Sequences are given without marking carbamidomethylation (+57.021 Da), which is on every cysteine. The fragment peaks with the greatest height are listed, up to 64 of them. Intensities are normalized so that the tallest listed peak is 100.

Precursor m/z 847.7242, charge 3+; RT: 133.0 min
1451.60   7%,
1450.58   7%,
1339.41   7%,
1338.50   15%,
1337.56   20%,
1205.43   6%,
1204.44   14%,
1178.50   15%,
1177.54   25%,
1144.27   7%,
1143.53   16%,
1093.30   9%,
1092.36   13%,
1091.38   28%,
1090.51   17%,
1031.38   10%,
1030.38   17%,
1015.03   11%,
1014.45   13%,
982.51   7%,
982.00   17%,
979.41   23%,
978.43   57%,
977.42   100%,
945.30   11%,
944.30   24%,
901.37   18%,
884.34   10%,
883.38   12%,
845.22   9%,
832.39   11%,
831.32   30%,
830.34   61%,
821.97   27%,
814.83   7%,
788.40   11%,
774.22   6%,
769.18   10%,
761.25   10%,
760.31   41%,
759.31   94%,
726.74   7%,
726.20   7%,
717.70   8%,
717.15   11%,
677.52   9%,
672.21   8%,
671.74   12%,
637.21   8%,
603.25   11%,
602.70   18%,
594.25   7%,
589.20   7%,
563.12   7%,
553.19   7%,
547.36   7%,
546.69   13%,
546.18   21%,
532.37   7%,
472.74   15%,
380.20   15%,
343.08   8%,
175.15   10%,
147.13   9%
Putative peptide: NCHM[+15.9949]GTQVFLCSLFAPVCLDR (99%)
PTMs: oxidation on M4
Calculated monoisotopic mass: 2540.1433 Da
Precursor mass error: +2.9 ppm
Organism: Mus musculus
Measured neutral mass: 2540.151 Da
Residues whose order the peaks leave open: N1-T6, P16-V17, C18-D20
Interpreted peaks: 175.15: y1; 563.12: y4; 759.31: y6; 380.20: y6^2; 830.34: y7; 977.42: y8; 1090.51: y9; 1177.54: y10; 589.20: y10^2; 1337.56: y11; 1450.58: y12; 717.15: b6; 845.22: b7; 944.30: b8; 472.74: b8^2; 1091.38: b9; 546.69: b9^2; 1204.44: b10; 602.70: b10^2; 726.20: b12^2; 883.38: b15-NH3^2 or b15-H2O^2; 760.31: y6+i; 831.32: y7+i; 945.30: b8+i; 978.43: y8+i; 1092.36: b9+i; 1178.50: y10+i; 1205.43: b10+i; 1338.50: y11+i

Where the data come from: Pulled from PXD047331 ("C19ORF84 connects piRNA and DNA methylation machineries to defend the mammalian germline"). Derived from Mus musculus. Digestion enzyme: trypsin. Spectra were recorded on Orbitrap Fusion Lumos using HCD fragmentation. Fragment masses are of low resolution, good to about 0.5 m/z.